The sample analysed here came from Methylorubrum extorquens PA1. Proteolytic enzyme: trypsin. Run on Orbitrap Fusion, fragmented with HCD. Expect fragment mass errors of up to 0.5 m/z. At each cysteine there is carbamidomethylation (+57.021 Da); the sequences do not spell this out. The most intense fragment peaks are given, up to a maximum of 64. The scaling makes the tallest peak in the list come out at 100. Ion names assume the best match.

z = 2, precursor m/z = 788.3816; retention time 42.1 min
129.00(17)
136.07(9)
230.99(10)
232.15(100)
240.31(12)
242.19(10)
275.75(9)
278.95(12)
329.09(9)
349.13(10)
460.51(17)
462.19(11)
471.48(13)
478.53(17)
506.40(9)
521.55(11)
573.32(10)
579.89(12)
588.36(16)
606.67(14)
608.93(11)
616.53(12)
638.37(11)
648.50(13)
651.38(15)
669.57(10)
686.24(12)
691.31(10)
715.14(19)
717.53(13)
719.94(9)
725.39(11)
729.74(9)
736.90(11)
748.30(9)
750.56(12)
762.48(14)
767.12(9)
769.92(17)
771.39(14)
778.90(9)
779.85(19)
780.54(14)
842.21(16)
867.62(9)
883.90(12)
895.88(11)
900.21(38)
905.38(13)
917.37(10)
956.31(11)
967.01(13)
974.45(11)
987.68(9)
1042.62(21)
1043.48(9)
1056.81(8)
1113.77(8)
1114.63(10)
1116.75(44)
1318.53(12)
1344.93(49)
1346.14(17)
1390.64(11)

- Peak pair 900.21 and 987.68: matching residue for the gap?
  The gap is 87.47, which matches serine (S), residue mass 87.03.

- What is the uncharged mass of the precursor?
  1574.749 Da, where the mass equals 2 times (m/z − 1.00728).

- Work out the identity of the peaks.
  232.15: y2, 588.36: y6, 900.21: y9, 987.68: y10, 1116.75: y11, 616.53: y12^2+, 460.51: b4, 917.37: b8, 1344.93: b13, 1042.62: b10-NH3, 648.50: a6, 1043.48: b10-NH3 13C

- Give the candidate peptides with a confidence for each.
  RGMDESQIAAVADGR - confident, 99%

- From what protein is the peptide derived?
  S49 family peptidase (BK022_08455, A0A1S1P7E6), residues 214 to 228 (not unique: other genes encoding it, 1).

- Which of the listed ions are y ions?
  y2, y6, y9, y10, y11 and y12.

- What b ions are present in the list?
  b4, b8 and b13.

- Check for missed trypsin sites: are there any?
  1: after R1.